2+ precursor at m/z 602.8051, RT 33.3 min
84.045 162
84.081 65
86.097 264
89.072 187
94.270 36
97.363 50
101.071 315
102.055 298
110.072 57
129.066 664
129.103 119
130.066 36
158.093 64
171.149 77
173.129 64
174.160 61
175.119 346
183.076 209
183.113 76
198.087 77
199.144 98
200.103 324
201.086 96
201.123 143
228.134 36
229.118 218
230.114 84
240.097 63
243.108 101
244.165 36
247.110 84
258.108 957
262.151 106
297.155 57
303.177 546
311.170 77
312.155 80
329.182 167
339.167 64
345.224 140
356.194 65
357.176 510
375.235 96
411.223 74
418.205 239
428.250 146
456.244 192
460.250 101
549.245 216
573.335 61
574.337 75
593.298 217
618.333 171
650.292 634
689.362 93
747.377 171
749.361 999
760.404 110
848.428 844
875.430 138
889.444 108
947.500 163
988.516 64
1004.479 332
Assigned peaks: {"84.045": "immonium E-H2O", "101.071": "a(2)", "102.055": "immonium E", "129.066": "b(2)", "158.093": "y(1)-NH3", "171.149": "int(VV-CO)", "173.129": "int(VT-CO)", "175.119": "y(1)", "183.076": "int(AE-H2O)", "183.113": "int(VT-H2O)", "199.144": "int(VV)", "201.086": "int(AE)", "201.123": "int(VT)", "229.118": "int(EV)", "230.114": "a(3)", "240.097": "b(3)-H2O", "258.108": "b(3)", "303.177": "y(3)", "329.182": "a(4)", "339.167": "b(4)-H2O", "357.176": "b(4)", "418.205": "y(4)", "428.250": "a(5)", "456.244": "b(5)", "549.245": "y(5)", "650.292": "y(6)", "749.361": "y(7)", "848.428": "y(8)", "947.500": "y(9)"}
Ranked matches:
  GAEVVVTMDGAR (prob. 0.99)
Backbone bonds with an ion: 9 of 11
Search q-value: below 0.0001
Protein: Amidohydrolase (Pden_3916, A1B8Y8)
Location: 9-20
Species: Paracoccus denitrificans
Observed mass: 1203.596 Da
Residues the ladder does not order: G1-A2, G10-A11

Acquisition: Source species: Paracoccus denitrificans SD1. Recorded for this sample: material: cells. Protease for the digest: trypsin. These are HCD spectra acquired on Orbitrap Exploris 480.